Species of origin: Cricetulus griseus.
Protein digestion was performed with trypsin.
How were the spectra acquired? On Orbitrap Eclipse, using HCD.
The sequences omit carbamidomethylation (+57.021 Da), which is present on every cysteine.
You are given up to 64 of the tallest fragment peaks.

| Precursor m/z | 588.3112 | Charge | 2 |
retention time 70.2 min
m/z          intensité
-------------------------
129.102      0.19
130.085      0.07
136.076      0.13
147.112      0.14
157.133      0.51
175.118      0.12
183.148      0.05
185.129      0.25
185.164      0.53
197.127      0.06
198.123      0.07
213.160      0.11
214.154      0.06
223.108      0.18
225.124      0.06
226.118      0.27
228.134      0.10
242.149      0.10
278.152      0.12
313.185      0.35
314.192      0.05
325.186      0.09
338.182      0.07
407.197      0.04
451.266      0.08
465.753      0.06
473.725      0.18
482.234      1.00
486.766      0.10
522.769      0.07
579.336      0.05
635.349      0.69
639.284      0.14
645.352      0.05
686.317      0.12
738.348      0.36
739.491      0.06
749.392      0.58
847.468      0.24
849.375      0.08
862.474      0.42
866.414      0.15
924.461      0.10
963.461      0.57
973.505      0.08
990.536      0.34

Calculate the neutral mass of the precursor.
Using (m/z − 1.00728) × 2, the mass is 1174.608 Da.

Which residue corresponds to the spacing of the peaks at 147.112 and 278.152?
Gap of 131.040 observed, consistent with residue mass 131.040 for methionine (M).

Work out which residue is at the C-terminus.
It is lysine (K).

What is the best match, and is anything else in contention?
VIPQVTMEMK
Assignment confidence: very high, 99%

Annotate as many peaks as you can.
{"y1-H2O": 129.102, "y1-NH3": 130.085, "y1": 147.112, "a2": 185.164, "b2": 213.160, "y2": 278.152, "int. PQV": 325.186, "y3": 407.197, "y8-NH3 2+": 473.725, "y8 2+": 482.234, "y5": 639.284, "int. PQVTME": 686.317, "y6": 738.348, "y7-NH3": 849.375, "y7": 866.414, "y8": 963.461}

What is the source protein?
DNA topoisomerase 2-alpha (TOP2A, P41515), residues 1214 to 1223.

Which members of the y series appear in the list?
y1, y2, y3, y5, y6, y7 and y8.

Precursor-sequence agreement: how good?
Theory gives m/z 588.3118; the error is then -1.0 ppm.